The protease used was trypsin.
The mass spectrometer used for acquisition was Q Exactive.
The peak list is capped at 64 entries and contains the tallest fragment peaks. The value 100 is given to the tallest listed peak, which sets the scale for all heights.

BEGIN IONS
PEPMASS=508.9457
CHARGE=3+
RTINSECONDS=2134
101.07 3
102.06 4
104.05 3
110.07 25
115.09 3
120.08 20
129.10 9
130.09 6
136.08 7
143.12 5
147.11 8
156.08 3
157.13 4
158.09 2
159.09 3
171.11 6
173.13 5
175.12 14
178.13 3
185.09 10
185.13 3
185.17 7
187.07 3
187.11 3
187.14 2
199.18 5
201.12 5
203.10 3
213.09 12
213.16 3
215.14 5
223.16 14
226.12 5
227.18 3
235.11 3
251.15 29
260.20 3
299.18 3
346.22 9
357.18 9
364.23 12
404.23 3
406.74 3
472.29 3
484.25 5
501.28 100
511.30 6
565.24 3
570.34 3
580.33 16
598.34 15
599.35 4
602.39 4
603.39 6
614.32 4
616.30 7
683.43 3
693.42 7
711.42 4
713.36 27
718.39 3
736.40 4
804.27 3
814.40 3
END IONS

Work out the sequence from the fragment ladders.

The neutral mass of the precursor (m/z 508.9457, 3+) is 1523.815 Da.

y ions: C-terminus first, starting mass water plus a proton (19.018):
y1 175.12: +156.10 = R
y3 404.23: +229.11 = a gap, perhaps Q + T
y4 501.28: +97.05 = P
y5 616.30: +115.02 = D
y6 713.36: +97.06 = P
y7 814.40: +101.04 = T
Last y ion to MH+: 710.42 = a gap that this step does not resolve

Series: b; read from: N-terminus; start: a proton (1.007):
b2 251.15: +250.14 = a gap, perhaps H + L/I
b3 364.23: +113.08 = L/I
b4 511.30: +147.07 = F
b5 598.34: +87.04 = S
b6 711.42: +113.08 = L/I

The steps fix (250.14 Da)LFSLTPDP(229.11 Da)R, where a mass stands for residues that they leave open. Any L could be I.

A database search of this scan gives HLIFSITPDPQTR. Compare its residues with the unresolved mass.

250.14 = HL (calculated 250.143)
229.11 = QT (calculated 229.106)
Whole peptide: calculated 1523.810 Da, measured 1523.815.

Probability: 0.99
Peak assignments: y1 175.12, y3 404.23, y4 501.28, y5 616.30, y6 713.36, y6^2+ 357.18, y7 814.40, b2 251.15, b3 364.23, b4 511.30, b5 598.34, b6 711.42, b7^2+ 406.74, y1-17 158.09, y4-17 484.25, b3-18 346.22, b5-18 580.33, b6-18 693.42, a2 223.16, a6 683.43, internal SI-28 173.13, internal PD-28 185.09, internal IT-28 187.14, internal LI-28 199.18, internal SI 201.12, internal PD 213.09, internal IT 215.14, internal PQ 226.12, internal LI 227.18, internal FS 235.11, immonium Q 101.07, immonium H 110.07, immonium F 120.08